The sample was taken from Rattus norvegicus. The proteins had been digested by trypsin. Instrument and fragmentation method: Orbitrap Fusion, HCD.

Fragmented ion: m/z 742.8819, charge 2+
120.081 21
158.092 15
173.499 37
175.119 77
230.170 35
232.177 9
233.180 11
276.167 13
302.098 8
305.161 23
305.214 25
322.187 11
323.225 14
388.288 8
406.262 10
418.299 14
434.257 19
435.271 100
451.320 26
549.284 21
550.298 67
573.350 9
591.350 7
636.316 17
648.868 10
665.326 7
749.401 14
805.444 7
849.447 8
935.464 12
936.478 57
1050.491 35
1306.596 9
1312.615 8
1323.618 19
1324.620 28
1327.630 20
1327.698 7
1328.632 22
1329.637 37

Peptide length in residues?
The peptide has 10 residues.

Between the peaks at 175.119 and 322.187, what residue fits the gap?
The interval measures 147.068 and matches phenylalanine (F), residue mass 147.068.

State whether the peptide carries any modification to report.
Yes (a TMTpro tag on the N-terminus).

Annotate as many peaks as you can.
- y1 +R, 175.119
- y2 +F, 322.187
- y3 +L, 435.271
- y4 +D, 550.298
- y5 +D, 665.326
- y7 +LA, 849.447
- y8 +S, 936.478
- b1 +(tmtpro)-E, 434.257
- b2 +D, 549.284
- b3 +S, 636.316
- b4 +L, 749.401
- b6 +AD, 935.464
- b7 +D, 1050.491
- y1-NH3, 158.092
- y2-NH3, 305.161
- a1, 406.262
- internal-ADD, 302.098
- Imm-F, 120.081
- tag ion, 305.214

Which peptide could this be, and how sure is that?
1. (tmtpro)-EDSLADDLFR: firm, 99%

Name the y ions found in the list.
y1, y2, y3, y4, y5, y7 and y8.

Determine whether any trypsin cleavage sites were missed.
No site was missed.

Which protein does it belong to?
Nibrin (Nbn, Q9JIL9), residues 733 to 742.

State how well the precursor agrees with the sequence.
By calculation the m/z is 742.8812, which means an error of +0.9 ppm.